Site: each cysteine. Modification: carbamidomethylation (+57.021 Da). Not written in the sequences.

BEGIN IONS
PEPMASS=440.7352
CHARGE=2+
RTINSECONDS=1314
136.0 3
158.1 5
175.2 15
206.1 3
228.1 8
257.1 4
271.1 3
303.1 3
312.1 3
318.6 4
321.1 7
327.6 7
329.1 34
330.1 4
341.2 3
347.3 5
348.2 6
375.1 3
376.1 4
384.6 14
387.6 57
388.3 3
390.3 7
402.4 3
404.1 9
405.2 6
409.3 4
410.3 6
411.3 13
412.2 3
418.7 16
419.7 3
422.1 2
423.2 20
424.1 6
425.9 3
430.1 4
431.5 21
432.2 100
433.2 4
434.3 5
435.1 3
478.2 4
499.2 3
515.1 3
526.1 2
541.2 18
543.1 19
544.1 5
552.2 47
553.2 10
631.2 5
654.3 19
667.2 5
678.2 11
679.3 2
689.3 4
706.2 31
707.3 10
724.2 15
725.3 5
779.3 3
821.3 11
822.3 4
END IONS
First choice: RGDTLYR
P(correct): 99%
Mods: none
Chemical formula: C37H61N13O12
Calculated mass: 879.4563 Da
Bond coverage: 6 of 6
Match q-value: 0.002
Measured neutral mass: 879.456 Da
Stretches of unproven order: none
Peak annotations: 552.2 = y4, 329.1 = b3, 706.2 = b6, 431.5 = precursor-H2O^2, 543.1 = b5, 724.2 = y6, 175.2 = y1, 678.2 = a6, 553.2 = y4 iso1, 321.1 = y2-NH3, 544.1 = b5 iso1, 725.3 = y6 iso1, 158.1 = y1-NH3, 667.2 = y5, 689.3 = b6-NH3, 430.1 = b4, 312.1 = b3-NH3, 136.0 = immonium Y, 515.1 = a5, 526.1 = b5-NH3

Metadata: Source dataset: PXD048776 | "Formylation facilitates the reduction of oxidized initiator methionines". The sample was sourced from Escherichia coli. Recorded for this sample: method: C18 nanoLC, Orbitrap Fusion Lumos, positive mode, DDA CID. Protease used: trypsin. Fragment ions were generated by CID. Fragment masses are of low resolution, good to about 0.5 m/z.